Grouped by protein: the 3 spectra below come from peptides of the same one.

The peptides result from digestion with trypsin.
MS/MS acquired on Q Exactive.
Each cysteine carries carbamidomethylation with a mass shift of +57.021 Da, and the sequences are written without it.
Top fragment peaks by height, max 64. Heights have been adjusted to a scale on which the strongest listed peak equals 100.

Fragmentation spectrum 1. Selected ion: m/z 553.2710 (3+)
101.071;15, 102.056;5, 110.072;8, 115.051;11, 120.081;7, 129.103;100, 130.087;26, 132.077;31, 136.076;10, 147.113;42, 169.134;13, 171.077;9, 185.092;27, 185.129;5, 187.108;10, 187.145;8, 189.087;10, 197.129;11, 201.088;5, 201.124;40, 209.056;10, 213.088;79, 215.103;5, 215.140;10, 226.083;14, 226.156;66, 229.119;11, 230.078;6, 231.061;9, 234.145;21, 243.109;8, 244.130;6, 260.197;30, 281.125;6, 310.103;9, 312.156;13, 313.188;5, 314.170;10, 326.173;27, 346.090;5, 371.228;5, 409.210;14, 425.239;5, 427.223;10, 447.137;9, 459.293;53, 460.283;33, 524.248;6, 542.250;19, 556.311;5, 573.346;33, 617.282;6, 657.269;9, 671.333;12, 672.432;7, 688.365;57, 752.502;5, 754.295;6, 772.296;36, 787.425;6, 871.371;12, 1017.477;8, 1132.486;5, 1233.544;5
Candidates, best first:
1. VPDLTDDDVDNPKSK | almost certain, 99%
Annotated peaks: y1-H2O at 129.103 | y1-NH3 at 130.087 | y1 at 147.113 | a2 at 169.134 | b2 at 197.129 | y2 at 234.145 | b3 at 312.156 | PKS internal at 313.188 | PDL internal at 326.173 | DDD internal at 346.090 | b4 at 425.239 | TDDD internal at 447.137 | y4 at 459.293 | PDLTD internal at 542.250 | y5-NH3 at 556.311 | y5 at 573.346 | y11++ at 617.282 | PDLTDD internal at 657.269 | y6-NH3 at 671.333 | y6 at 688.365 | y7 at 787.425 | b8 at 871.371 | y9 at 1017.477 | y11 at 1233.544

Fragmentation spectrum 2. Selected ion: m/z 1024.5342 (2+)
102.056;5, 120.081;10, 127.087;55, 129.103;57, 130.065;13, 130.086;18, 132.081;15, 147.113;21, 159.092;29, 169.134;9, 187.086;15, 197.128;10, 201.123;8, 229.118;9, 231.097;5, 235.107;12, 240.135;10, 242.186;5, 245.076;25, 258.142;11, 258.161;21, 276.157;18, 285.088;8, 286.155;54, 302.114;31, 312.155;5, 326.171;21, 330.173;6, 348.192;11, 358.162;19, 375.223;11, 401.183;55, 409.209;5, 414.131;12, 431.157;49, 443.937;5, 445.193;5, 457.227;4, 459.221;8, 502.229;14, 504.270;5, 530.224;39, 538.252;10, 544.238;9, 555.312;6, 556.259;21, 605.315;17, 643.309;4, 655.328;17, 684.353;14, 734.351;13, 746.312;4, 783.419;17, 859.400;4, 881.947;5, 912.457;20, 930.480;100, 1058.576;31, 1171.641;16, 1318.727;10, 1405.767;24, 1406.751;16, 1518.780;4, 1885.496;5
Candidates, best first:
1. VWDEISFIKPVETEVEK | almost certain, 99%
Annotated peaks: imm. E at 102.056 | imm. F at 120.081 | y1-H2O at 129.103 | y1-NH3 at 130.086 | y1 at 147.113 | imm. W at 159.092 | PV-CO internal at 169.134 | PV internal at 197.128 | IS internal at 201.123 | VE internal at 229.118 | ET internal at 231.097 | SF internal at 235.107 | IK internal at 242.186 | DE internal at 245.076 | y2-H2O at 258.142 | a2 at 258.161 | y2 at 276.157 | b2 at 286.155 | WD internal at 302.114 | PVE internal at 326.171 | ISF internal at 348.192 | DEI internal at 358.162 | y3 at 375.223 | b3 at 401.183 | WDE internal at 431.157 | DEIS internal at 445.193 | y8-NH3++ at 457.227 | a4 at 502.229 | y4 at 504.270 | b4 at 530.224 | WDEI internal at 544.238 | PVETE internal at 556.259 | y5 at 605.315 | b5 at 643.309 | PVETEV internal at 655.328 | y6 at 734.351 | b7-H2O at 859.400 | y8 at 930.480 | y9 at 1058.576 | y11 at 1318.727 | y12 at 1405.767

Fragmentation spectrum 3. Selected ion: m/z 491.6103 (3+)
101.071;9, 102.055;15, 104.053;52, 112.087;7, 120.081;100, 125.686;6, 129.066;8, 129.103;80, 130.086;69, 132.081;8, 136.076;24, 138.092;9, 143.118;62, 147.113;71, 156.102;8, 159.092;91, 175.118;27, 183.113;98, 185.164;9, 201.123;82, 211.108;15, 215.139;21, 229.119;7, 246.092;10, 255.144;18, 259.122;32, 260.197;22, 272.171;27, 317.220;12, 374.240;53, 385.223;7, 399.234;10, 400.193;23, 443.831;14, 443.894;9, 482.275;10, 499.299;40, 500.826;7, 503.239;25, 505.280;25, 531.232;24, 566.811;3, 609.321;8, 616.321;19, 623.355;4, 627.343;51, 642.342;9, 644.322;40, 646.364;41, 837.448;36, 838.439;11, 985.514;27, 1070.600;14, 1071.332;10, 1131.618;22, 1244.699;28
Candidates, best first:
1. EVLERLDIMGGLK | almost certain, 99%
Annotated peaks: a1 at 102.055 | imm. M at 104.053 | imm. R-NH3 at 112.087 | y1-H2O at 129.103 | y1-NH3 at 130.086 | y1 at 147.113 | a2 at 201.123 | b2-H2O at 211.108 | b2 at 229.119 | MGG internal at 246.092 | y2 at 260.197 | y3 at 317.220 | y4 at 374.240 | LER internal at 399.234 | y5 at 505.280 | b5 at 627.343 | b7-H2O at 837.448 | y10 at 1131.618 | y11 at 1244.699
Likely interfering peptide: RENMLWFQVPR [z=3] - y1 at 175.118 | y2 at 272.171 | b3 at 400.193 | y4 at 499.299 | b4 at 531.232 | b5 at 644.322 | y5 at 646.364

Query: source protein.
Cytoplasmic filament protein A (cfpA, Q9RR47, Treponema phagedenis).

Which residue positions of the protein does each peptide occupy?
EVLERLDIMGGLK (60-72), VPDLTDDDVDNPKSK (276-290), VWDEISFIKPVETEVEK (469-485).

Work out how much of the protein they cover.
45 out of 679 residues (7%).